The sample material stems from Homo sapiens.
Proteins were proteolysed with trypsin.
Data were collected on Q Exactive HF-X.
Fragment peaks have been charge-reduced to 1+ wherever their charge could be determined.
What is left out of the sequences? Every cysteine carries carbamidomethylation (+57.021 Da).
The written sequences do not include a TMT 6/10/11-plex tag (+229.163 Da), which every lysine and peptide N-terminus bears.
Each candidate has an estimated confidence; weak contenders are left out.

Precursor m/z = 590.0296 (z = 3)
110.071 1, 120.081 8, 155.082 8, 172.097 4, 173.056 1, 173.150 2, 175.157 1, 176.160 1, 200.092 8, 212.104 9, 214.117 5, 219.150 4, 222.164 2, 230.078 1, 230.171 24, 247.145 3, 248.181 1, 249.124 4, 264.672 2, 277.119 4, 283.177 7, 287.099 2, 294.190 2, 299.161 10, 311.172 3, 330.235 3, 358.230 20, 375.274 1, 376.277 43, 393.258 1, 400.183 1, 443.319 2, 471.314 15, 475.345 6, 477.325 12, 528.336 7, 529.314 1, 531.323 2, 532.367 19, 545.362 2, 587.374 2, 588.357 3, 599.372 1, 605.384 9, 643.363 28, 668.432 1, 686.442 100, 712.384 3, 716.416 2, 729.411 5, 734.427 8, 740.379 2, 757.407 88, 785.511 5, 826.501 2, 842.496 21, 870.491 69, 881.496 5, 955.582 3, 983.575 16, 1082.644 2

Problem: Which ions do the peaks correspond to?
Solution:
mz,ion
376.277,y1
475.345,y2
532.367,y3
686.442,y5
785.511,y6
393.258,y6++
358.230,b1
471.314,b2
528.336,b3
643.363,b4
757.407,b5
870.491,b6
983.575,b7
1082.644,b8
740.379,b5-NH3
330.235,a1
443.319,a2
729.411,a5
842.496,a6
955.582,a7
155.082,PG internal
173.056,GD internal
212.104,PGG internal
214.117,GGV internal
230.078,DN internal
287.099,GDN internal
311.172,VPGG internal
400.183,IGDN internal
230.171,whole tag

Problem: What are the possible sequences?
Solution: {"QIGDNLIVPGGVK": "near certain, 99%"}